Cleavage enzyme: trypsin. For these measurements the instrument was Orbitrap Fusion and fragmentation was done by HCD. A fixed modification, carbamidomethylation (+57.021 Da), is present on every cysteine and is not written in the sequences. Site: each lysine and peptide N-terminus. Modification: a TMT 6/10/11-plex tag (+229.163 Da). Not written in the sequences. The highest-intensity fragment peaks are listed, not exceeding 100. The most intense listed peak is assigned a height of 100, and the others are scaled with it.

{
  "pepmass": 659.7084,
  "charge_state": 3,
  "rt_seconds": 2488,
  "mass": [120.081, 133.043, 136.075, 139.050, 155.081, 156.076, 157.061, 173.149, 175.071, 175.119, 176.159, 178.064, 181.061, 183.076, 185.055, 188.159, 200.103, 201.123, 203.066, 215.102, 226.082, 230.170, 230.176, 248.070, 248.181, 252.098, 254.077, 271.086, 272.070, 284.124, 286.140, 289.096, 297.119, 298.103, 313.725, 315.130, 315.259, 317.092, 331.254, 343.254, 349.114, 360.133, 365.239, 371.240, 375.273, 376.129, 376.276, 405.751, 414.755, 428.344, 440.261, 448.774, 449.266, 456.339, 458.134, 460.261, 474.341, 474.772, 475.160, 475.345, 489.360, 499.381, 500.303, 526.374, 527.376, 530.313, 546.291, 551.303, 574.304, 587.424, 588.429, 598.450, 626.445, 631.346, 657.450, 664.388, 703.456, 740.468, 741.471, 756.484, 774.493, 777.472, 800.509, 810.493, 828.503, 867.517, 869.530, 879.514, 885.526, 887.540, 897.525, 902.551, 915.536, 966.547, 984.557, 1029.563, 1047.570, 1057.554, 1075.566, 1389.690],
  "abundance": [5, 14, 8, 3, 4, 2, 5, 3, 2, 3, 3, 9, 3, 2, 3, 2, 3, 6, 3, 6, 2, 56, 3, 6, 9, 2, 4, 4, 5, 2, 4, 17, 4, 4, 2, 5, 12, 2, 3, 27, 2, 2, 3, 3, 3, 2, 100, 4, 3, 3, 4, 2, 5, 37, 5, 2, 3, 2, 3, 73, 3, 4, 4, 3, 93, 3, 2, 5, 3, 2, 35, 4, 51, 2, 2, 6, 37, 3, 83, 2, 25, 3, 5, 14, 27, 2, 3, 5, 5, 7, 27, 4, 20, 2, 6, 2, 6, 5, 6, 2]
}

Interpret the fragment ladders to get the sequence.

With a charge of 3+, the precursor at m/z 659.7084 amounts to 1976.103 Da as a neutral molecule.

y series, read from the C-terminus, beginning at water plus a proton (19.018):
y1 376.276: +357.258 = K(+229.16)
y2 475.345: +99.069 = V
y3 588.429: +113.084 = L/I
y4 703.456: +115.027 = D
y5 774.493: +71.037 = A
y6 902.551: +128.058 = Q
Delta mass, final y ion to intact peptide (MH+): 1074.56 = residues not identified by this step

b-ion ladder, read starting at the N-terminus, from a single proton (1.007):
b1 343.254: +342.247 = L/I with the terminal +229.16
b2 456.339: +113.085 = L/I
b3 527.376: +71.037 = A
b4 626.445: +99.069 = V
b5 741.471: +115.026 = D
b6 828.503: +87.032 = S
b7 915.536: +87.033 = S
b8 1075.566: +160.030 = C(+57.02)
b 1389.690: +314.124 = a gap that fits Q + W (order open)
Mass difference, last b ion to MH+ minus H2O: 569.41 = residues not identified by this step

The assignment is ILAVDSSCQADLVK, and calculation gives its mass as 1976.102 Da. Caveat: nothing in these steps tells L from I.

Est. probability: 0.99
Interpreted peaks: 376.276 y1+ +K, 475.345 y2+ +V, 588.429 y3+ +L, 703.456 y4+ +D, 774.493 y5+ +A, 902.551 y6+ +Q, 343.254 b1+ +I, 456.339 b2+ +L, 527.376 b3+ +A, 626.445 b4+ +V, 741.471 b5+ +D, 828.503 b6+ +S, 915.536 b7+ +S, 1075.566 b8+ +C, 1389.690 b11+ +QAD, 756.484 y5-H2O+, 885.526 y6-NH3+, 810.493 b6-H2O+, 897.525 b7-H2O+, 1057.554 b8-H2O+, 315.259 a1+, 428.344 a2+, 499.381 a3+, 598.450 a4+, 800.509 a6+, 887.540 a7+, 1047.570 a8+, 157.061 int SS-H2O, 175.071 int SS, 185.055 int DS-H2O, 200.103 int QA, 203.066 int DS, 215.102 int VD, 248.070 int SC, 286.140 int AVD, 289.096 int CQ, 315.130 int QAD, 360.133 int CQA, 376.129 int SCQ, 475.160 int CQAD, 133.043 immonium C(cam), 230.170 intact tag